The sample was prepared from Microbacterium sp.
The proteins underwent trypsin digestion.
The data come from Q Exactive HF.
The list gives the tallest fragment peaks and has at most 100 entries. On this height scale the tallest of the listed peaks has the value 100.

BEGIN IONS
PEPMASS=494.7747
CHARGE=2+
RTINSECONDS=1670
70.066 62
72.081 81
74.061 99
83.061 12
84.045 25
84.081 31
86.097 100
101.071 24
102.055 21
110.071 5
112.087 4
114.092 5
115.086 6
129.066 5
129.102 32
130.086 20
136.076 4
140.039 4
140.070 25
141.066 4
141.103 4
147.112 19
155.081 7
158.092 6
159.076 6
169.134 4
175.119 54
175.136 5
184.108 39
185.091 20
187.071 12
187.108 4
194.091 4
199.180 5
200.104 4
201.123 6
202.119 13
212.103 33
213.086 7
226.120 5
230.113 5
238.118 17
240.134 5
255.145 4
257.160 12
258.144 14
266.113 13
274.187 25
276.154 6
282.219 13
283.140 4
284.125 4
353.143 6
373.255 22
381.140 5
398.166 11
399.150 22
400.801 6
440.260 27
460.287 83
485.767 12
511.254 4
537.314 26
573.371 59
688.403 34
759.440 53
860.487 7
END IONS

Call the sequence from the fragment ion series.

Given a precursor m/z of 494.7747 and a charge of 2+, the neutral mass equals 987.535 Da.

y series, C-terminal residue first, counted from water plus a proton (19.018):
y1 175.119: +156.101 = R
y2 274.187: +99.068 = V
y3 373.255: +99.068 = V
y4 460.287: +87.032 = S
y5 573.371: +113.084 = L/I
y6 688.403: +115.032 = D
y7 759.440: +71.037 = A
y8 860.487: +101.047 = T
How far from the last y ion to MH+? 128.06 = Q

The spectrum is assigned to QTADLSVVR, calculated mass 987.535 Da. Note that the steps do not separate L from I.

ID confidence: 0.99
Assignments: 72.081 (imm. V), 74.061 (imm. T), 84.045 (imm. Q-17), 86.097 (imm. L/I), 101.071 (a1), 112.087 (imm. R-17), 158.092 (y1-17), 159.076 (internal AD-28), 175.119 (y1), 187.071 (internal AD), 187.108 (internal SV), 201.123 (internal LS), 202.119 (a2), 212.103 (b2-18), 213.086 (b2-17), 230.113 (b2), 257.160 (y2-17), 274.187 (y2), 283.140 (b3-18), 284.125 (b3-17), 373.255 (y3), 398.166 (b4-18), 399.150 (b4-17), 460.287 (y4), 485.767 (p-18(2+)), 511.254 (b5-18), 573.371 (y5), 688.403 (y6), 759.440 (y7), 860.487 (y8)